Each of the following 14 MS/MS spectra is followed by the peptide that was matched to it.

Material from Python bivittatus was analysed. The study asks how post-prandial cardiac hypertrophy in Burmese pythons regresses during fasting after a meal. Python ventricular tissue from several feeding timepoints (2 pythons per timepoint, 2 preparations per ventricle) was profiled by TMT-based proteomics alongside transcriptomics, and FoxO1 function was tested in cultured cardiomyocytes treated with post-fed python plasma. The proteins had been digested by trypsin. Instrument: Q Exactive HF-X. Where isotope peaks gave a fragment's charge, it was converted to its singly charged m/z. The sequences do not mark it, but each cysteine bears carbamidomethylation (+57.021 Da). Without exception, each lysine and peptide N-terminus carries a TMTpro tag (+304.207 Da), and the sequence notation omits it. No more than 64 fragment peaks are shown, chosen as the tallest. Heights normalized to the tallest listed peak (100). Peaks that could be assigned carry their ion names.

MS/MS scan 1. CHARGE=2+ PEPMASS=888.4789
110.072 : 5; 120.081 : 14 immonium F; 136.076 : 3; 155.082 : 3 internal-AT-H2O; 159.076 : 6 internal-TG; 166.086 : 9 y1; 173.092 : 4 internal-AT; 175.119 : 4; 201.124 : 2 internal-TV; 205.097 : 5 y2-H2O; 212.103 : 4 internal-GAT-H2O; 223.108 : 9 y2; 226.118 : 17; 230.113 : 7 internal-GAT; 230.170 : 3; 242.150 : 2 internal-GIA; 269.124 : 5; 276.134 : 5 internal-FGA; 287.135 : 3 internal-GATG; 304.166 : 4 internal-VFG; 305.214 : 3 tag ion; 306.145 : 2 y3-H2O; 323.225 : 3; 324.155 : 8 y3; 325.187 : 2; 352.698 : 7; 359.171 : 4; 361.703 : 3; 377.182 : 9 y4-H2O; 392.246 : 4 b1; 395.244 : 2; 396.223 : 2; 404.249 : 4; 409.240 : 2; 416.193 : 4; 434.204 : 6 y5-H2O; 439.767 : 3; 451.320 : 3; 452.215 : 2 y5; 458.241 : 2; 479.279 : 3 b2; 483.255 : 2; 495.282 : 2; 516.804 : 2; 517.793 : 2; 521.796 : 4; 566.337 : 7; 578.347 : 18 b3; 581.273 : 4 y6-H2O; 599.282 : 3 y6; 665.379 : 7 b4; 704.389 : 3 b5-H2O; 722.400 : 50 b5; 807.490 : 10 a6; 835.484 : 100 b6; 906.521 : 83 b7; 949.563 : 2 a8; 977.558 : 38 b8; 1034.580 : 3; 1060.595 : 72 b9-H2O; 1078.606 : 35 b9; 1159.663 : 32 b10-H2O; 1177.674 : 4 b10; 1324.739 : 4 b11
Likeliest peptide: SSVSGIAATVFGATGF
Certainty: 0.99
Other possibilities: n/a
PTMs: only the fixed ones
Mass error: +0.4 ppm
Bonds covered: 14 of 15
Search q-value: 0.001
Source protein: NADH dehydrogenase [ubiquinone] 1 alpha subcomplex subunit 9, mitochondrial (NDUFA9, A0A9F5J0N8)
Measured neutral mass: 1774.943 Da

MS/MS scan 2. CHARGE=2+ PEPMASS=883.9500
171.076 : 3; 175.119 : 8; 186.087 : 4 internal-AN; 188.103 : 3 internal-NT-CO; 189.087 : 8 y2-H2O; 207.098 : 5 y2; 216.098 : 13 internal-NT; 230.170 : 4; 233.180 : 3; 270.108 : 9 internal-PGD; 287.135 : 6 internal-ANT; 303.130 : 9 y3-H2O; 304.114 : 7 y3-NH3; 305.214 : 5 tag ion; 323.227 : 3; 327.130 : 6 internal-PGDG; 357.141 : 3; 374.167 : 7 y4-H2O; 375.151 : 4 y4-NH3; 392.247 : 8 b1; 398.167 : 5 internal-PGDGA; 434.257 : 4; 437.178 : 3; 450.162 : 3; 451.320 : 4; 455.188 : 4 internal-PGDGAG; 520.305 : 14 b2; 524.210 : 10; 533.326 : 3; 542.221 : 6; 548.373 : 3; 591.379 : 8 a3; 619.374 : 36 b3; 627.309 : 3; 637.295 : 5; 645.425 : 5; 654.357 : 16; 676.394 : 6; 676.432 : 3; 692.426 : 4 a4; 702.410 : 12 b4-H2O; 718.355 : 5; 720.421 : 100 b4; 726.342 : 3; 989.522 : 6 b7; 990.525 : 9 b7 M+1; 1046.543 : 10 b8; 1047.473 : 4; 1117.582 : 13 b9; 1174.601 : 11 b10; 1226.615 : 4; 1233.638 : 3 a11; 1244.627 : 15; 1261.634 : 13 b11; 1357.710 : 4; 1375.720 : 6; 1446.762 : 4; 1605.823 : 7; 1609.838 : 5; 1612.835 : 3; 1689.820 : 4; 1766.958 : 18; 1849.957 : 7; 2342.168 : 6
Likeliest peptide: SQVTPGDGAGSIANTS at M+1
Certainty: 0.99
Other possibilities: n/a
PTMs: only the fixed ones
Bonds covered: 10 of 15
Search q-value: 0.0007
Source protein: [tau protein] kinase (LOC103049448, A0A9F2WHT4)
Measured neutral mass: 1765.885 Da (M+1 peak)

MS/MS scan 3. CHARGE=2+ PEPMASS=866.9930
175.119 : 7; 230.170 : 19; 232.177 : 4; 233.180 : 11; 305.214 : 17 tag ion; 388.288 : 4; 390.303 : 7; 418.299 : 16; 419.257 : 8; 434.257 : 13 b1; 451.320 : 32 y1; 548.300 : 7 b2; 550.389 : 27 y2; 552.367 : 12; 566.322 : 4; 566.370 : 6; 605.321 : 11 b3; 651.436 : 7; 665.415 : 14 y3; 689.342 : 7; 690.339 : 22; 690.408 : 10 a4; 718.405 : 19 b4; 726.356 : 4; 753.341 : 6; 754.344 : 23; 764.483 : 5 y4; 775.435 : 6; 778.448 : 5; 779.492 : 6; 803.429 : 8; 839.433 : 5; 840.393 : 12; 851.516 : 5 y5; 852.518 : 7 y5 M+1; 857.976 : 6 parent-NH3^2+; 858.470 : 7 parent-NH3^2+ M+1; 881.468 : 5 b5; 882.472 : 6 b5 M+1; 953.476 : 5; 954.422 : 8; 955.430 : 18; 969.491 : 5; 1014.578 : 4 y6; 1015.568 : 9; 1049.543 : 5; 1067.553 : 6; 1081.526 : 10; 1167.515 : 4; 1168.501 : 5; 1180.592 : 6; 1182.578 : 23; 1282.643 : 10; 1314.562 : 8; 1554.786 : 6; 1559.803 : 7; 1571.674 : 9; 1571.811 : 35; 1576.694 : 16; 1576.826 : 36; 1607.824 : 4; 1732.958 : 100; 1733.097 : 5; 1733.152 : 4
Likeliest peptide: ENGIYSVDVK at M+1
Certainty: 0.99
Other possibilities: n/a
PTMs: only the fixed ones
Bonds covered: 9 of 9
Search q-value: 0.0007
Source protein: Filamin-A isoform X1 (FLNA, A0A9F2N943)
Measured neutral mass: 1731.971 Da (M+1 peak)

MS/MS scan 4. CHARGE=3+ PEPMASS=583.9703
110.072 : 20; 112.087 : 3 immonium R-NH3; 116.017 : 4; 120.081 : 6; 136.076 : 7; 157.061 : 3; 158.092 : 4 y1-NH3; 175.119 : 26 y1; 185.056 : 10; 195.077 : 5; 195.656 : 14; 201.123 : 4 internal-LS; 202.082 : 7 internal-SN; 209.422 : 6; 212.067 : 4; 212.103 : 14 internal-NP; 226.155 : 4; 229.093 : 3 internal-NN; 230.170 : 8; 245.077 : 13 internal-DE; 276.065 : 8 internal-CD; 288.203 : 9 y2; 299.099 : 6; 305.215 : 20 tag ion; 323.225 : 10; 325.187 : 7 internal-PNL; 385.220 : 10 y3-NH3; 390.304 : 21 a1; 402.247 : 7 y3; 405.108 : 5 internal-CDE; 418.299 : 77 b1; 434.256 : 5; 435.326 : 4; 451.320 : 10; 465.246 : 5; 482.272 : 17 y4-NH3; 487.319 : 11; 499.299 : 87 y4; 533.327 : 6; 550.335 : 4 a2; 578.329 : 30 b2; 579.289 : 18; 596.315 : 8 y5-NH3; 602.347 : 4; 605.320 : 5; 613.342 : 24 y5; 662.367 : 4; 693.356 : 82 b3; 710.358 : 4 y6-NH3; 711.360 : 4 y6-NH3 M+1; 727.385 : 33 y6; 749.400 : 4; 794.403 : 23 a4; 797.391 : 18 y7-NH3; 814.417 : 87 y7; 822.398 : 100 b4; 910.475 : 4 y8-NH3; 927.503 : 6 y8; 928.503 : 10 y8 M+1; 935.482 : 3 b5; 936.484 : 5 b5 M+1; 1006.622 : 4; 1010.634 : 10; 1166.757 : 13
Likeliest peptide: ICDELSNNPNLR at M+1
Certainty: 0.99
Other possibilities: n/a
PTMs: only the fixed ones
Bonds covered: 11 of 11
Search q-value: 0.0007
Source protein: Laminin subunit alpha-2-like (LOC103050826, A0A9F2WJU0)
Measured neutral mass: 1748.889 Da (M+1 peak)

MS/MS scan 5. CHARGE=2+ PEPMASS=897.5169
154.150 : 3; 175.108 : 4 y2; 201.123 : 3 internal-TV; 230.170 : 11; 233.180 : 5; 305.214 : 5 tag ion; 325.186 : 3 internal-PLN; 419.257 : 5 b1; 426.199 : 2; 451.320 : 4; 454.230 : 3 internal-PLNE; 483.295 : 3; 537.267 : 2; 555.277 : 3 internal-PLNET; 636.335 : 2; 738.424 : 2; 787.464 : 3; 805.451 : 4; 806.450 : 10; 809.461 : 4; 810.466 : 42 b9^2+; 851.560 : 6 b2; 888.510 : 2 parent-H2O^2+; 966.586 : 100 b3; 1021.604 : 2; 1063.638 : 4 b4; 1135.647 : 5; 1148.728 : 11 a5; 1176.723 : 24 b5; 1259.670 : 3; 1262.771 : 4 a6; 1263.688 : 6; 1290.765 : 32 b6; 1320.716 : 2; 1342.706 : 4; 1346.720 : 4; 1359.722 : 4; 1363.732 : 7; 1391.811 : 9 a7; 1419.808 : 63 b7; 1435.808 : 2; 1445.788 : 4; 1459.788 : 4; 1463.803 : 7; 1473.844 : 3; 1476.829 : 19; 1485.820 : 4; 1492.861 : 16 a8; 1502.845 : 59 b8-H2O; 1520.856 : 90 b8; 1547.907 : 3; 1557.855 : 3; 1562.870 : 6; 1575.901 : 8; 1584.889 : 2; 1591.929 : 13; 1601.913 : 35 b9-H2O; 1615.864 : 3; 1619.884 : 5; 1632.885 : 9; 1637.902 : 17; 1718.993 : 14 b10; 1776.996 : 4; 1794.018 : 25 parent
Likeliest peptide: NKDPLNETVVG
Certainty: 0.99
Other possibilities: n/a
PTMs: only the fixed ones
Mass error: +0.7 ppm
Bonds covered: 10 of 10
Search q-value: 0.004
Measured neutral mass: 1793.019 Da

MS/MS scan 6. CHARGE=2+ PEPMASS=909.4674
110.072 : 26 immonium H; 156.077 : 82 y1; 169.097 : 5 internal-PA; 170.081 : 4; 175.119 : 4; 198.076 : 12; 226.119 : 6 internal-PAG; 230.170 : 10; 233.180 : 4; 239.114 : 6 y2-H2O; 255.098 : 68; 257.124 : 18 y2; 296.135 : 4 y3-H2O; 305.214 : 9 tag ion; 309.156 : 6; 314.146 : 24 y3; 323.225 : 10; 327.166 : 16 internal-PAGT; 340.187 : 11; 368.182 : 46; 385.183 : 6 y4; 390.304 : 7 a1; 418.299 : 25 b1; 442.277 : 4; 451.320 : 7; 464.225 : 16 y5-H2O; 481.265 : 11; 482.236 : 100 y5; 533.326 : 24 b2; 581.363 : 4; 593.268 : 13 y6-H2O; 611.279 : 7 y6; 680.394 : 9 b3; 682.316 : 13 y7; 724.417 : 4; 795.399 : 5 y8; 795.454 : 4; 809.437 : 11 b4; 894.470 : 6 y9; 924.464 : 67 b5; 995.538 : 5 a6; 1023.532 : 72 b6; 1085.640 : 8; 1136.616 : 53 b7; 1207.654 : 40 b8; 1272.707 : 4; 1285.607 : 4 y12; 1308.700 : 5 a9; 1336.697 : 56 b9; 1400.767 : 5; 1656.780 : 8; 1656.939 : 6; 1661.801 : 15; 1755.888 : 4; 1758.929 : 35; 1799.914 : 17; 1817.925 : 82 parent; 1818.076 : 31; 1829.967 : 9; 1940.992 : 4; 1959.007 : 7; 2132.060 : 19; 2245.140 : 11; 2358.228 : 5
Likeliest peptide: IDFEDVIAEPAGTH
Certainty: 0.99
Other possibilities: n/a
PTMs: only the fixed ones
Mass error: +1.9 ppm
Bonds covered: 13 of 13
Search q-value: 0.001
Source protein: Caveolin (LOC103067393, A0A9F2R0C3)
Measured neutral mass: 1816.920 Da

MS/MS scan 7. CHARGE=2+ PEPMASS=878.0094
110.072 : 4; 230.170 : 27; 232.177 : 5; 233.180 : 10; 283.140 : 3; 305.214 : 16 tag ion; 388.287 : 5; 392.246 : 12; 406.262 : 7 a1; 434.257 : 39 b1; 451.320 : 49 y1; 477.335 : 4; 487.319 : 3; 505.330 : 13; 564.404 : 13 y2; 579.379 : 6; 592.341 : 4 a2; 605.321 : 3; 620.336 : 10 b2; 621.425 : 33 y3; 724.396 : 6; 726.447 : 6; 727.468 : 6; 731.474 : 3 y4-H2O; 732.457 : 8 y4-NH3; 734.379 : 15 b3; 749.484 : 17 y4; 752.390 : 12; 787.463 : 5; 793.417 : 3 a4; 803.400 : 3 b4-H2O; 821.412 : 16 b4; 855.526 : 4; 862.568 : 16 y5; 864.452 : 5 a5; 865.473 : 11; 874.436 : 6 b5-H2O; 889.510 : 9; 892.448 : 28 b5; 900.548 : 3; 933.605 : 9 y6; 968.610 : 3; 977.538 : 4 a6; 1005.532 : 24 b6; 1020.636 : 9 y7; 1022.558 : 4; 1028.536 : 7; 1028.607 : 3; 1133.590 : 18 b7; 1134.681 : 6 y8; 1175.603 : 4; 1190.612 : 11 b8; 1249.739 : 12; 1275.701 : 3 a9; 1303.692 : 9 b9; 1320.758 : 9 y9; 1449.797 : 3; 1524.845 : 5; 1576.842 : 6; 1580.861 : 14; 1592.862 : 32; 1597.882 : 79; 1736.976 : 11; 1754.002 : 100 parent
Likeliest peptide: EWNSALQGLK at M+1
Certainty: 0.99
Other possibilities: n/a
PTMs: only the fixed ones
Bonds covered: 9 of 9
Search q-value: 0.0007
Source protein: LOW QUALITY PROTEIN: coiled-coil domain-containing protein 141 (CCDC141, A0A9F2N2T5)
Measured neutral mass: 1754.004 Da (M+1 peak)

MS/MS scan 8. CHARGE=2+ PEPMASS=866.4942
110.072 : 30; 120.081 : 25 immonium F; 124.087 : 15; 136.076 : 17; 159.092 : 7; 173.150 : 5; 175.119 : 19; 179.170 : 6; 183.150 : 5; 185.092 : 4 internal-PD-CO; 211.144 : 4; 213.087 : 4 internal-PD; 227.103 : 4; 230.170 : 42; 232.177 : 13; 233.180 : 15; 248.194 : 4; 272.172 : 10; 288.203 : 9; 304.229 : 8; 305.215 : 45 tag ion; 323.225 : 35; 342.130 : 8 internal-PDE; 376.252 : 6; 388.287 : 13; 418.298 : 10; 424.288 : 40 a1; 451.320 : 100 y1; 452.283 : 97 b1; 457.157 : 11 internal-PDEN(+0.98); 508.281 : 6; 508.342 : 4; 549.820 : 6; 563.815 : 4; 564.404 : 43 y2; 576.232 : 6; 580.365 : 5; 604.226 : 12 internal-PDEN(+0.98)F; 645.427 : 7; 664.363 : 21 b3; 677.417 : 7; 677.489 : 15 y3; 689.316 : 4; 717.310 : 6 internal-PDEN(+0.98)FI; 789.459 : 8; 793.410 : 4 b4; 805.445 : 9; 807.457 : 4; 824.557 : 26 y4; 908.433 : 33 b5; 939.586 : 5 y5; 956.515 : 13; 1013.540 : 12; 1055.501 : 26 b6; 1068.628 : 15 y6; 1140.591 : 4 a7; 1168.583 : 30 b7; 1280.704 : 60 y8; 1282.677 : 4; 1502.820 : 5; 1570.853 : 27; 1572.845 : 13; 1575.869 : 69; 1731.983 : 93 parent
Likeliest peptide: FPDEN(+0.98)FILK
Certainty: 0.99
Other possibilities: n/a
PTMs: deamidation on N5
Mass error: -0.1 ppm
Bonds covered: 7 of 8
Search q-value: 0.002
Source protein: Peptidyl-prolyl cis-trans isomerase (LOC103049223, A0A9F2WIA8)
Measured neutral mass: 1730.974 Da

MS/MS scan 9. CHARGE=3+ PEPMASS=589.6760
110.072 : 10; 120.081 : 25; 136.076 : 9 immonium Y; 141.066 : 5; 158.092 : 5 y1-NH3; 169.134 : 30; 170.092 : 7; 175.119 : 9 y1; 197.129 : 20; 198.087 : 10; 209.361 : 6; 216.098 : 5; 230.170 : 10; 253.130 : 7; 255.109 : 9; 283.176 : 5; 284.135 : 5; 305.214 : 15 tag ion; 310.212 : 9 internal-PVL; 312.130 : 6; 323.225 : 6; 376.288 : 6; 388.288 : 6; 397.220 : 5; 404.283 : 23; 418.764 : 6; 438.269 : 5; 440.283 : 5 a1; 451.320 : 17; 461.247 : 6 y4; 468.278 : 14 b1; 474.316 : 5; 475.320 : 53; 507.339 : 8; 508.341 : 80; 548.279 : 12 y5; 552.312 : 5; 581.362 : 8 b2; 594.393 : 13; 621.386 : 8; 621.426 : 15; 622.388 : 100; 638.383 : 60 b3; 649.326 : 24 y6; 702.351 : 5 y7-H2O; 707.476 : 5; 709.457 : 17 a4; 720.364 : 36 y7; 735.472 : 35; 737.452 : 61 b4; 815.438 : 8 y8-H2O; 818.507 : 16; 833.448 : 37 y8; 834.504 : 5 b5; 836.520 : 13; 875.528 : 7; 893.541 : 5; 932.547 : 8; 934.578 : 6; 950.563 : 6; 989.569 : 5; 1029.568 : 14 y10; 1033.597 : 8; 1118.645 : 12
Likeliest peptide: YLGVPVLATSASQR at M+1
Certainty: 0.99
Other possibilities: n/a
PTMs: only the fixed ones
Bonds covered: 11 of 13
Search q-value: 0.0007
Source protein: Syntaxin-binding protein 3-like (LOC103059582, A0A9F2R2Z1)
Measured neutral mass: 1766.006 Da (M+1 peak)

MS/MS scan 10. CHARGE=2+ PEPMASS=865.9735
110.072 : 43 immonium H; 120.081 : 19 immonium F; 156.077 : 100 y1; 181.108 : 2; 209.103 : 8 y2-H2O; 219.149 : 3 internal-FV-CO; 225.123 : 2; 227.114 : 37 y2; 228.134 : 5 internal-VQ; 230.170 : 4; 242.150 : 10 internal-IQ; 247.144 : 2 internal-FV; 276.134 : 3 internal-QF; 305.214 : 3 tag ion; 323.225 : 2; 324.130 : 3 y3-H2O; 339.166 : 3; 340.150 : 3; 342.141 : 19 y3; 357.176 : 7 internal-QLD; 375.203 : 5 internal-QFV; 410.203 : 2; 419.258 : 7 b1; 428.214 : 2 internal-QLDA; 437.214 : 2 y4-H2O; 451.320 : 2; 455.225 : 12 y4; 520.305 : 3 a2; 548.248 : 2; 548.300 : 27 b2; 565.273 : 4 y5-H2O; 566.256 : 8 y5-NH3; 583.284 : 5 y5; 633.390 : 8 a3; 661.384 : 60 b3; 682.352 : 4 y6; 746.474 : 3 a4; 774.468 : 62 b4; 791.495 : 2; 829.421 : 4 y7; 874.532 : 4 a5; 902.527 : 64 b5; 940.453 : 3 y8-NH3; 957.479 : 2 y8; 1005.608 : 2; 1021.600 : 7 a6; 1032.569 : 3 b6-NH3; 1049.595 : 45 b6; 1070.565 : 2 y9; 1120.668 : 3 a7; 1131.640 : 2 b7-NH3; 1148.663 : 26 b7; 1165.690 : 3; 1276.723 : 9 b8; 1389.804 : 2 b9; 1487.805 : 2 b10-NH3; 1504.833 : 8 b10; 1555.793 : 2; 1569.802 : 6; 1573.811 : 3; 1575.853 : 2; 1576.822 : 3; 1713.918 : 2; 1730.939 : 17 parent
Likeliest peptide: NEIIQFVQLDAH
Certainty: 0.99
Other possibilities: n/a
PTMs: only the fixed ones
Mass error: +0.0 ppm
Bonds covered: 11 of 11
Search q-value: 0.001
Source protein: Myozenin-2 (MYOZ2, A0A9F2R268)
Measured neutral mass: 1729.932 Da

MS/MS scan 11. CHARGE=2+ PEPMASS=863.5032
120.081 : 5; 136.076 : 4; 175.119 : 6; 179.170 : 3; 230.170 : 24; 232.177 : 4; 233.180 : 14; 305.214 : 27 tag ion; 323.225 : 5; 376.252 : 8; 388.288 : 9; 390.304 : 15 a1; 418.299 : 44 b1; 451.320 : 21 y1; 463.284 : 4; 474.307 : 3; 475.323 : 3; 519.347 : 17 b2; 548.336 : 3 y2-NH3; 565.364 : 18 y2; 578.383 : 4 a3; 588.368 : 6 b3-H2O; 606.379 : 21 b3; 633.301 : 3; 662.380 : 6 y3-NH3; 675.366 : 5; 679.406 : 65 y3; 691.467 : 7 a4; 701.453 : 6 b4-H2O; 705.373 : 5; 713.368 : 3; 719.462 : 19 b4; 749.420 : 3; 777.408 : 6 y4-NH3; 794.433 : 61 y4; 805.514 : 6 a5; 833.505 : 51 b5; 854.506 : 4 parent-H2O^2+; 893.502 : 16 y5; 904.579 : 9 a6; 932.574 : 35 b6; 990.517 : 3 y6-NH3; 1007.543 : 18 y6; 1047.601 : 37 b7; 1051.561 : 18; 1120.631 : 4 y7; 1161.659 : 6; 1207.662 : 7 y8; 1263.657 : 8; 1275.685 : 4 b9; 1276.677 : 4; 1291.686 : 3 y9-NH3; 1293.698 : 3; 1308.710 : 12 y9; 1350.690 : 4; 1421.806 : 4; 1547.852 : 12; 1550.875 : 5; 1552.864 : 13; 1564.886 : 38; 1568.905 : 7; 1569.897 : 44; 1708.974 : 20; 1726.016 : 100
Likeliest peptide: LTSLNVN(+0.98)NNK
Certainty: 0.99
Other possibilities: n/a
PTMs: deamidation on N7
Mass error: +0.0 ppm
Bonds covered: 9 of 9
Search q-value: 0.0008
Source protein: Mimecan (OGN, A0A9F2N9E9)
Measured neutral mass: 1724.992 Da

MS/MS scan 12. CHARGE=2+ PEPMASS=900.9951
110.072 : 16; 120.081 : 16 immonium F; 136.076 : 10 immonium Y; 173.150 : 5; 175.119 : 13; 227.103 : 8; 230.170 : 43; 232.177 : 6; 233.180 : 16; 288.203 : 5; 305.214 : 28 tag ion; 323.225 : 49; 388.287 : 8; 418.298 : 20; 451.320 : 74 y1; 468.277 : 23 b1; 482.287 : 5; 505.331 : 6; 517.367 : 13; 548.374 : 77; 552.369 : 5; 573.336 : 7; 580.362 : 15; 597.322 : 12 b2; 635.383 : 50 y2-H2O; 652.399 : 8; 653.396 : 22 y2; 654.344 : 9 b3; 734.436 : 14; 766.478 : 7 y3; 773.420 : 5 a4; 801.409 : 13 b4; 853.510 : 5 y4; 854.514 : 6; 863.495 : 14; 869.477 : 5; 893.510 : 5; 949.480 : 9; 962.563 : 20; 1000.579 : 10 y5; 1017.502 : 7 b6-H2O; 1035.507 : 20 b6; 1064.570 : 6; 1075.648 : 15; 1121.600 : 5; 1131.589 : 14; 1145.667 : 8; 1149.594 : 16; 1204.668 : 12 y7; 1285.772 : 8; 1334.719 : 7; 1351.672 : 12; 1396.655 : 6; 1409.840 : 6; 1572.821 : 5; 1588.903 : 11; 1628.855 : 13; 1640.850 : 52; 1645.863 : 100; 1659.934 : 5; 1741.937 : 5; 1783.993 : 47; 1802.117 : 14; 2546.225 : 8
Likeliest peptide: YEGFFSLW(+15.99)K
Certainty: 0.90
Other possibilities: n/a
PTMs: oxidation on W8
Mass error: +0.7 ppm
Bonds covered: 8 of 8
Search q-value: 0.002
Source protein: Mitochondrial 2-oxoglutarate/malate carrier protein (SLC25A11, A0A9F2RBH9)
Measured neutral mass: 1799.976 Da

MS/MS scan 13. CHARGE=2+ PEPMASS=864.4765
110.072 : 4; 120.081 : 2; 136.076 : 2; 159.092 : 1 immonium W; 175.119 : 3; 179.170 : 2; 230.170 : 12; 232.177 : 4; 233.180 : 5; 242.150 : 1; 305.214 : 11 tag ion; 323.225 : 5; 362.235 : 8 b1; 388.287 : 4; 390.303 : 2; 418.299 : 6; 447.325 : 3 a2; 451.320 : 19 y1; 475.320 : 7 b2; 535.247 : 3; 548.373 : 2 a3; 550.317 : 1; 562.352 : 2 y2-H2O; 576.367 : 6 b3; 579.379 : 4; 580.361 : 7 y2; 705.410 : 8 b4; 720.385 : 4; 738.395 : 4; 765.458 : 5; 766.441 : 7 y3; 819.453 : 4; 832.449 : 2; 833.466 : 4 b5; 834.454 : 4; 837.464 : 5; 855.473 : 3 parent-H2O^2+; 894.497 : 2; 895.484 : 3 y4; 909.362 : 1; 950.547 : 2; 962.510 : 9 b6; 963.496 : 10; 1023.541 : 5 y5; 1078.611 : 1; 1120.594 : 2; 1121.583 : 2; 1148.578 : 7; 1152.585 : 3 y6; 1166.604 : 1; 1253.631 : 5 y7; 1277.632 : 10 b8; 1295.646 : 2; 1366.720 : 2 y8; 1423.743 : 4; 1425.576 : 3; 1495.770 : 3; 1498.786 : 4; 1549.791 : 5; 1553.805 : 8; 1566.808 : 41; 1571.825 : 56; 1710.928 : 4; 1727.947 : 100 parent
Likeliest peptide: GLTEQEWQ(+0.98)K
Certainty: 0.95
Other possibilities: n/a
PTMs: deamidation on Q8
Mass error: -0.1 ppm
Bonds covered: 8 of 8
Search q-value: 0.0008
Source protein: Myoglobin (MB, A0A9F2N9H4)
Measured neutral mass: 1726.938 Da

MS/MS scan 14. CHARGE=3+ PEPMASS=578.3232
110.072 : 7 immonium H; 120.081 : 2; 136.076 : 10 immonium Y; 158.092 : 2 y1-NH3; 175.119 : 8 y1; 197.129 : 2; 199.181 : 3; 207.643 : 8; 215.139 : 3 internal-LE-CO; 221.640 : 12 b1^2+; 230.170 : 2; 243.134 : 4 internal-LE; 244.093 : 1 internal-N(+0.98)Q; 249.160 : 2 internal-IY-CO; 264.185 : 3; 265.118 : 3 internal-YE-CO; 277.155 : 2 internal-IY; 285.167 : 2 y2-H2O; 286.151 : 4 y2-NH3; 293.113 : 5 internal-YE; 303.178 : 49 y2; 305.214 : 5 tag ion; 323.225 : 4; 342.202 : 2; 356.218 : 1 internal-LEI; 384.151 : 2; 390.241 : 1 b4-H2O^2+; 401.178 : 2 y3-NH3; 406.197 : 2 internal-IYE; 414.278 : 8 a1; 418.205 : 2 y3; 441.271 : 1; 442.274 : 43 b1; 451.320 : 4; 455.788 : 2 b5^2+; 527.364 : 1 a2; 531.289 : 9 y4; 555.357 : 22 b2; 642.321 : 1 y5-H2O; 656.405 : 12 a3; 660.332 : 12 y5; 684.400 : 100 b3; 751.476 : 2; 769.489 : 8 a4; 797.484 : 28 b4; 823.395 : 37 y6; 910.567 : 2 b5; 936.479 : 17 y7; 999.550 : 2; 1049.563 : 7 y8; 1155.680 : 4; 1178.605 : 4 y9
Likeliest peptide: HLEIIYEIN(+0.98)QR
Certainty: 0.99
Other possibilities: n/a
PTMs: deamidation on N9
Mass error: -0.1 ppm
Bonds covered: 10 of 10
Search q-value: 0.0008
Measured neutral mass: 1731.948 Da